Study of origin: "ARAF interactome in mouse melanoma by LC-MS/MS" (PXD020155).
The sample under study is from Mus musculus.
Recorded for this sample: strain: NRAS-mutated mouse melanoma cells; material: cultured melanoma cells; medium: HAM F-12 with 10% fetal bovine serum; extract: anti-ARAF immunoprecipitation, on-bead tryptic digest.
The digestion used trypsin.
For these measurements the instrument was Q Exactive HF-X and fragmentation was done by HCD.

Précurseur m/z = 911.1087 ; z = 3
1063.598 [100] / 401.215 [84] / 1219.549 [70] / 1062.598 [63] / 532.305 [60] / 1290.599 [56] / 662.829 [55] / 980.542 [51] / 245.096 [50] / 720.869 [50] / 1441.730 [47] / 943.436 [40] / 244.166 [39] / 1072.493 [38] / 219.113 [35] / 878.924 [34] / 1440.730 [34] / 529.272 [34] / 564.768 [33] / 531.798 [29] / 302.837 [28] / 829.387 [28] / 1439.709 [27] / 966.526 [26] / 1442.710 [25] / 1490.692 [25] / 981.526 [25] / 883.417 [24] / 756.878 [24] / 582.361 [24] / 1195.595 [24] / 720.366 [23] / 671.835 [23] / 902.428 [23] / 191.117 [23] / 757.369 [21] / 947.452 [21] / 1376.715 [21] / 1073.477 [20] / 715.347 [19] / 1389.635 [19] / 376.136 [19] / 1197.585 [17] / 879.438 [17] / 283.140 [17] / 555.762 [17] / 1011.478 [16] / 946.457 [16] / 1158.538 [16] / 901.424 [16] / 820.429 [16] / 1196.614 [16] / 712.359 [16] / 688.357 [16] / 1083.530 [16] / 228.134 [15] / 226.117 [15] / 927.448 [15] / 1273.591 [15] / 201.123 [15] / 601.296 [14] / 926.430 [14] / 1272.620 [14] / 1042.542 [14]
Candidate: AFVKDVHEDSITVAFENNWQPER
Chance of being right: 0.99
Alternatives: nothing close
Modified residues: none
Intensity explained: 37%
Cleavages seen: 12 of 22
Protein: Fragile X messenger ribonucleoprotein 1 (Fmr1, P35922)
Precursor neutral mass: 2730.304 Da
Stretches of unproven order: A1-F2, V3-S10, P21-R23
Peak labels:
191.117 → a2+
219.113 → b2+
401.215 → y3+
529.272 → y4+
555.762 → b10-H2O++
564.768 → b10++
662.829 → b12-H2O++
671.835 → b12++
712.359 → b13-H2O++
715.347 → y5+
756.878 → b14++
829.387 → y6+
943.436 → y7+
1072.493 → y8+
1219.549 → y9+
1290.599 → y10+
1389.635 → y11+
1441.730 → b13+
1490.692 → y12+